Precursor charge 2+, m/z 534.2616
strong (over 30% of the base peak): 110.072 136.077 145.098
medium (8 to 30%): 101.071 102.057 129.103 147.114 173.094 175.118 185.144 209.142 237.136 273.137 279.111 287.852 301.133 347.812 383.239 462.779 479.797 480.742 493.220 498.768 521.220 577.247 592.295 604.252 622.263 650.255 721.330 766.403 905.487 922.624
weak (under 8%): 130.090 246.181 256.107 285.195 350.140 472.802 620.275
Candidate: TAEGYYHVK
How sure: secure
Modifications: none | Chemical formula: C49H70N12O15 | Share of listed intensity explained: 63% | From protein: Isocitrate lyase (aceA, P42449) | Protein's organism: Corynebacterium glutamicum | Neutral mass: 1066.509 Da
Peak assignments: {"imm. E": 102.057, "imm. H": 110.072, "y1-H2O": 129.103, "y1-NH3": 130.090, "imm. Y": 136.077, "a2": 145.098, "y1": 147.114, "b2": 173.094, "internal HV-CO": 209.142, "internal HV": 237.136, "y2": 246.181, "internal YH-CO": 273.137, "internal YH": 301.133, "y3": 383.239, "internal GYYH": 521.220, "y6": 766.403}

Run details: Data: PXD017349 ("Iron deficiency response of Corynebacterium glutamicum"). The origin of the sample is Corynebacterium glutamicum ATCC 13032. Sample conditions: strain: ATCC 13032; genotype: wild type; material: cells; medium: glucose minimal medium; time: late exponential phase; treatment: regular iron; dose: 36 µM iron. The enzyme used for digestion was trypsin. For these measurements the instrument was TripleTOF 6600.